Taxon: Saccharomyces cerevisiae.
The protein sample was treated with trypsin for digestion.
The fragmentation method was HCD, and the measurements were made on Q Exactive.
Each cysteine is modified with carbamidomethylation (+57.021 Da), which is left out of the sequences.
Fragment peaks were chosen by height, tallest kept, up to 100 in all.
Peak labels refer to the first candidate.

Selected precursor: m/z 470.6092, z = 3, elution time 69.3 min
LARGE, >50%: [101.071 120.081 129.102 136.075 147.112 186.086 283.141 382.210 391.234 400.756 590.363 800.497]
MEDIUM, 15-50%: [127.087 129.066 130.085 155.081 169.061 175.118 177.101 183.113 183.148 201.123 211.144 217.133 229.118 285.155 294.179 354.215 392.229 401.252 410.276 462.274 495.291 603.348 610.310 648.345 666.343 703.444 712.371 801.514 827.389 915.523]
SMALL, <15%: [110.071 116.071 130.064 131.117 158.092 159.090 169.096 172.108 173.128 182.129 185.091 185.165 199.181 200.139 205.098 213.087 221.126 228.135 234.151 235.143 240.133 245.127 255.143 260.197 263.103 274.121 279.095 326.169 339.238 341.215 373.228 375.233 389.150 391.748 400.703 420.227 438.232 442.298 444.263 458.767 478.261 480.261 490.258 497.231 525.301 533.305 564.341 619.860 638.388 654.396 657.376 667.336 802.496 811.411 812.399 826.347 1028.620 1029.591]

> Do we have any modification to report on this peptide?
No.

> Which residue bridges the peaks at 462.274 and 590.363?
The gap comes to 128.089. The residue that fits is lysine (K), residue mass 128.095.

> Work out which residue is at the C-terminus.
It is lysine (K).

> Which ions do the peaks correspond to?
147.11  y1
294.18  y2
391.23  y3
462.27  y4
590.36  y5
703.44  y6
800.50  y7
400.76  y7(2+)
915.52  y8
1028.62  y9
564.34  y10(2+)
155.08  b2
283.14  b3
382.21  b4
495.29  b5
610.31  b6
129.10  y1-H2O
130.09  y1-NH3
619.86  y11-NH3(2+)
478.26  b5-NH3
127.09  a2
255.14  a3
354.22  a4
158.09  internal-GQ-CO
169.10  internal-AP
183.15  internal-PL-CO
185.09  internal-DP-CO
186.09  internal-GQ
200.14  internal-KA
201.12  internal-ID-CO
211.14  internal-PL
213.09  internal-DP
217.13  internal-PF-CO
228.14  internal-QV
229.12  internal-ID
245.13  internal-PF
285.16  internal-GQV
326.17  internal-IDP
339.24  internal-PLK
341.22  internal-QVI
410.28  internal-PLKA
654.40  internal-PLKAPF
101.07  Imm-Q
120.08  Imm-F

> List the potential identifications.
1. PGQVIDPLKAPFK, probability 99%

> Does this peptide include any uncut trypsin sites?
Total missed: 1 (after K9).